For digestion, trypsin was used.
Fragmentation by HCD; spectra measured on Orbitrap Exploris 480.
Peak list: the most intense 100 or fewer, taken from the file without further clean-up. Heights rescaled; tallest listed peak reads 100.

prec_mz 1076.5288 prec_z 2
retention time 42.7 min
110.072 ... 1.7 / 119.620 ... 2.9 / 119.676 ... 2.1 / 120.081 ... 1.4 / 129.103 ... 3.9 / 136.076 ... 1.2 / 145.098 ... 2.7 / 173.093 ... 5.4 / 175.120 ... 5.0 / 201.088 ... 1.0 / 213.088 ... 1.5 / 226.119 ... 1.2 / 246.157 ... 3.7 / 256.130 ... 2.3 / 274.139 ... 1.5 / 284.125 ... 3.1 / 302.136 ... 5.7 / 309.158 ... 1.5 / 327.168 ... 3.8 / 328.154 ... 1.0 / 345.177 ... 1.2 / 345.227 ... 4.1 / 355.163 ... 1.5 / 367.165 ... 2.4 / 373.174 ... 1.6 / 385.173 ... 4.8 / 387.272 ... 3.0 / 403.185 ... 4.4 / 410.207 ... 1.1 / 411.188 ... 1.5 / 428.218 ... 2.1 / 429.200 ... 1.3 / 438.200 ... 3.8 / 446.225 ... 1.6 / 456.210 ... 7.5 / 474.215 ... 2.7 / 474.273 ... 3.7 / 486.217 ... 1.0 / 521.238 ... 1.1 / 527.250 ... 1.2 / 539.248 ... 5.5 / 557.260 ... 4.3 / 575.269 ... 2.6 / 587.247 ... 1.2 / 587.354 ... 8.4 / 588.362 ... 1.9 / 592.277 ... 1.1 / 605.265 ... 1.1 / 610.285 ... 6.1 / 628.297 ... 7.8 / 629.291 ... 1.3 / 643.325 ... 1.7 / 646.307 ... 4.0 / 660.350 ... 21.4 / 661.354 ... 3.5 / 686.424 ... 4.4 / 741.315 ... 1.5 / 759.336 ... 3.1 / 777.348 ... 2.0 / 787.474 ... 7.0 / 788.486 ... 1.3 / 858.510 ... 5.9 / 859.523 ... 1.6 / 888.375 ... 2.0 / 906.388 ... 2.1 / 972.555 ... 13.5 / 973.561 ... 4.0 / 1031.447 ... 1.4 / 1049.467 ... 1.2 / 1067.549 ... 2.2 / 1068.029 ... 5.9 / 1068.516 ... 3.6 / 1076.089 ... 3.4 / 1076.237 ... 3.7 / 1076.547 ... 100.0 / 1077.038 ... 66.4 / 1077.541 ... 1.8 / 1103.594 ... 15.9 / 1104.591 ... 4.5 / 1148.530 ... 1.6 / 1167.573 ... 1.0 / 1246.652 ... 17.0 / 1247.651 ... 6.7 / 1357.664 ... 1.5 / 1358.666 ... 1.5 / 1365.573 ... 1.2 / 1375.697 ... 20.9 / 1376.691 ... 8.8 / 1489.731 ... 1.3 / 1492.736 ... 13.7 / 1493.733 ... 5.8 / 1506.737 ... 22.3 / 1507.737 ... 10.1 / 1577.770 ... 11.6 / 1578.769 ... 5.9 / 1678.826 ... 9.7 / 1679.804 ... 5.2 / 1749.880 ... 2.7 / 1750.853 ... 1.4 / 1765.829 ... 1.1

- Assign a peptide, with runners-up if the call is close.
  TAETATAMEE(me)MNATVLEVAR
Conf.: 90%
Other contenders: -

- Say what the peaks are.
  145.098: a2
173.093: b2
175.120: y1
201.088: int(AE)
246.157: y2
274.139: a3
284.125: b3-18
302.136: b3
345.177: int(TATA)
345.227: y3
373.174: int(AETA)
385.173: b4-18
403.185: b4
456.210: b5-18
474.273: y4
557.260: b6-18
575.269: b6
587.354: y5
588.362: y5 isotope
628.297: b7-18
646.307: b7
686.424: y6
759.336: b8-18
777.348: b8
787.474: y7
858.510: y8
888.375: b9-18
906.388: b9
972.555: y9
973.561: y9 isotope
1031.447: b10-18
1103.594: y10
1104.591: y10 isotope
1246.652: y11
1247.651: y11 isotope
1358.666: y12-17
1365.573: b13
1375.697: y12
1376.691: y12 isotope
1506.737: y13
1507.737: y13 isotope
1577.770: y14
1578.769: y14 isotope
1678.826: y15

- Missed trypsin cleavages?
  It has none.

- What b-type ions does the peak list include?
  b2, b3, b4, b6, b7, b8, b9 and b13.